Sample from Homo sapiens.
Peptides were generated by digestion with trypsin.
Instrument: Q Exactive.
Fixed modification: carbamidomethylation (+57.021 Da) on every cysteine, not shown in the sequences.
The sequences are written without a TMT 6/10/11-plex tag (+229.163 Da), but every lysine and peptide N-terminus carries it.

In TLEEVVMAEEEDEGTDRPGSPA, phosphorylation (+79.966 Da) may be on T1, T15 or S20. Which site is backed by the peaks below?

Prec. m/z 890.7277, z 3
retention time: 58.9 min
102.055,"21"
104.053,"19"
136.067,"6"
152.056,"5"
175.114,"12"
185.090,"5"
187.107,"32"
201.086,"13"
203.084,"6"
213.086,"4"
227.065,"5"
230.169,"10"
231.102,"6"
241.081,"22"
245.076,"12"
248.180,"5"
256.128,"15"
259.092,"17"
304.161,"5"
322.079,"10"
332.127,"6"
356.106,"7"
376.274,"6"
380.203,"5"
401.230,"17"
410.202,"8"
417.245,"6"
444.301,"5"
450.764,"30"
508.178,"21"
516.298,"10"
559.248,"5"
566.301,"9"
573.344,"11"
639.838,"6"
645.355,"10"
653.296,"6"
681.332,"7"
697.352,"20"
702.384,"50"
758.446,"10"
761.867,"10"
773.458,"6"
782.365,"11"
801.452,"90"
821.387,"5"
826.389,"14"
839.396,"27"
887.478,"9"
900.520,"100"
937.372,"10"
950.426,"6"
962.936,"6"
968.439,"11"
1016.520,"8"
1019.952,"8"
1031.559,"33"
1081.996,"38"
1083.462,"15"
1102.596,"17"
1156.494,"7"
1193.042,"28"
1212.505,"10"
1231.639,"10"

Ion(s) y5 at 508.178 and b17^2+ at 1081.996: match for S20, no match for T15. The ion evidence from b4 at 702.384, b5 at 801.452 and b6 at 900.520 matches a modified S20 and not a modification on T1. Site = S20; peptide = TLEEVVMAEEEDEGTDRPGS[Phospho]PA.

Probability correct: 99%
Marked peaks: 187.107 y2; 508.178 y5; 937.372 y9; 444.301 b2; 573.344 b3; 702.384 b4; 801.452 b5; 900.520 b6; 1031.559 b7; 1102.596 b8; 1231.639 b9; 1081.996 b17^2+; 256.128 y3-H3PO4; 410.202 y5-H3PO4; 566.301 y6-H3PO4; 681.332 y7-H3PO4; 839.396 y9-H3PO4; 968.439 y10-H3PO4; 1083.462 y11-H3PO4; 1212.505 y12-H3PO4; 773.458 a5; 201.086 int(AE); 203.084 int(MA); 227.065 int(ED-H2O); 241.081 int(EE-H2O); 245.076 int(ED); 259.092 int(EE); 322.079 int(PGS[Phospho]); 332.127 int(MAE); 102.055 immonium E; 104.053 immonium M; 230.169 tag ion